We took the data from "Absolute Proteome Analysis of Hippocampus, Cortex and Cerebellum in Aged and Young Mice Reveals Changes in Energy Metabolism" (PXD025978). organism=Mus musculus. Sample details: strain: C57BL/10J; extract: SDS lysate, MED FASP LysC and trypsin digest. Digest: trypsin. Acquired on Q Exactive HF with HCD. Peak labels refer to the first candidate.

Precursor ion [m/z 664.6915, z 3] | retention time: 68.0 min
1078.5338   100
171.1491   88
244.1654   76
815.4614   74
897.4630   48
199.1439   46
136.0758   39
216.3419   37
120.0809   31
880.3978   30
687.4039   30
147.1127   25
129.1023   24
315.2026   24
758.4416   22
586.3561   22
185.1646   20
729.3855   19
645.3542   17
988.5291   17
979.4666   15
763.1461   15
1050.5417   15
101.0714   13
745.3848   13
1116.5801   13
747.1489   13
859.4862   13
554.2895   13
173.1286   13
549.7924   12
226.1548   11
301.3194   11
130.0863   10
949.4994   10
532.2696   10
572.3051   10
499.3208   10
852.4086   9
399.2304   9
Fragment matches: 147.11 y1 +K, 244.17 y2 +P, 315.20 y3 +A, 499.32 y5 +AL, 586.36 y6 +S, 687.40 y7 +T, 758.44 y8 +A, 815.46 y9 +G, 897.46 y18++, 199.14 b2 +VV, 949.50 b9, 1078.53 b10 +E, 129.10 y1-H2O, 130.09 y1-NH3, 226.15 y2-H2O, 399.23 y9-H2O++, 171.15 a2, 1050.54 a10, 136.08 imm Y
Peptide candidates:
1) VVYLRCTGGEVGATSALAPK	very strong, 99%
Chemical formula: C87H146N24O27S
Error: +0.8 ppm
Matched intensity: 66%
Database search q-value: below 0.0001
Protein's organism: Mus musculus
Precursor neutral mass: 1991.053 Da
Residues whose order the peaks leave open: Y3-G9, A16-L17
Likely interfering peptide: VLQETILVEER/2 at m/z 664.87, with 532.27 y4, 645.35 y5, 859.49 y7, 988.53 y8